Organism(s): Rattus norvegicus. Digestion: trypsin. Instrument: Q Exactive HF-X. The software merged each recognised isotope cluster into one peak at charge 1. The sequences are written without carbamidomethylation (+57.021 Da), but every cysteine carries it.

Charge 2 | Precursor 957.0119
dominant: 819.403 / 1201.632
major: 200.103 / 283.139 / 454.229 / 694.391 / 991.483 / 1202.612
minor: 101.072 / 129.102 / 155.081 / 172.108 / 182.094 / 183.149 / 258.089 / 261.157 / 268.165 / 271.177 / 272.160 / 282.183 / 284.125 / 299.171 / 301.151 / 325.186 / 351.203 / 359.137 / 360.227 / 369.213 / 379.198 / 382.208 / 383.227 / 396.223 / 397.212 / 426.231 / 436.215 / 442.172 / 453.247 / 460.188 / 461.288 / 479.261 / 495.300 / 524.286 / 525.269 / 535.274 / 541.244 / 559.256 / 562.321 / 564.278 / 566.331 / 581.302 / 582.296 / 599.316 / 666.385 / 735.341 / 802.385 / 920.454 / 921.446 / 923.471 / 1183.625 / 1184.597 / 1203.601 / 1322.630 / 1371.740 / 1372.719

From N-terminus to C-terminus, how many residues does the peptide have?
Number of residues: 19.

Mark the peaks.
y2 (261.16), y3 (360.23), y5 (562.32), y7 (819.40), y8 (920.45), y9 (991.48), y11 (1201.63), y13 (1371.74), b2 (200.10), b3 (301.15), b7 (599.32), y1-H2O (129.10), y7-NH3 (802.39), y11-H2O (1183.63), y11-NH3 (1184.60), b2-H2O (182.09), b3-H2O (283.14), b3-NH3 (284.13), b4-H2O (396.22), b4-NH3 (397.21), b5-H2O (453.25), b5-NH3 (454.23), b6-H2O (524.29), b6-NH3 (525.27), b7-H2O (581.30), b7-NH3 (582.30), b8-H2O (694.39), a1 (101.07), a2 (172.11), int(PC) (258.09), int(GLP) (268.17), int(TLG) (272.16), int(PIA) (282.18), int(LGAG) (299.17), int(TPC) (359.14), int(TPCT) (460.19), int(PCTTV) (559.26)

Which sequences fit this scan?
QATLGAGLPIATPCTTVNK
P(correct): 0.99

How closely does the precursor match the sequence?
Error in ppm: +0.2 (calculated m/z 957.0117).